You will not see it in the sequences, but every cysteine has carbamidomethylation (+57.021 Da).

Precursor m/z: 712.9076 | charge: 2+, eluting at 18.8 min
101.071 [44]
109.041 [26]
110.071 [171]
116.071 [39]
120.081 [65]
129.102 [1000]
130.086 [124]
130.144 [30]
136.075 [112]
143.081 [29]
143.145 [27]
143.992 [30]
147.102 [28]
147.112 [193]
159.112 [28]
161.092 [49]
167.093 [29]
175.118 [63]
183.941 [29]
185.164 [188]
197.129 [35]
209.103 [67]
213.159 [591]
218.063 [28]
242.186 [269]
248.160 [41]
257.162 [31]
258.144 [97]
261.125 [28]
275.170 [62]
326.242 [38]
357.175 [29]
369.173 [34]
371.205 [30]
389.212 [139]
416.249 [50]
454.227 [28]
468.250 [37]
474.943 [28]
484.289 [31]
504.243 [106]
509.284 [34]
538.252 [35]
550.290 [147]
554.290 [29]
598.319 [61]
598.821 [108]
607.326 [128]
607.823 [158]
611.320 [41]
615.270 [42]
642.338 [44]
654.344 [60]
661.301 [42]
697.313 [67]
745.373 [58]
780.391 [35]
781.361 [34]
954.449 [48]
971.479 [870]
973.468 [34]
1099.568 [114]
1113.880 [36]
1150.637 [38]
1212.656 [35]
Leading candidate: VLIKPEIQN(deam)NQK
Probability correct: 95%
Modified residues: deamidation on N9
Monoisotopic mass: 1423.8035 Da
Mass error: -2.0 ppm
Matched intensity: 69%
Bonds covered: 8 of 11
Species: Homo sapiens
Fragment annotation: Imm-Q 101.07 | y1-H2O 129.10 | y1-NH3 130.09 | y1 147.11 | a2 185.16 | b2 213.16 | internal IK 242.19 | y2-H2O 257.16 | y2-NH3 258.14 | y2 275.17 | b3 326.24 | internal IQN(deam) 357.18 | y3-H2O 371.21 | y3 389.21 | y4 504.24 | y9++ 550.29 | y10-NH3++ 598.32 | y5-NH3 615.27 | internal PEIQN(deam)N 697.31 | y6 745.37 | y8-NH3 954.45 | y8 971.48 | y9 1099.57 | b10 1150.64 | y10 1212.66

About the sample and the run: Material from Homo sapiens was analysed. Conditions of this sample: run type: fraction series; strain: MHCC97H; material: cells; health: hepatocellular carcinoma; method: Q Exactive, data-dependent LC-MS/MS; fraction: fraction 4. These are HCD spectra.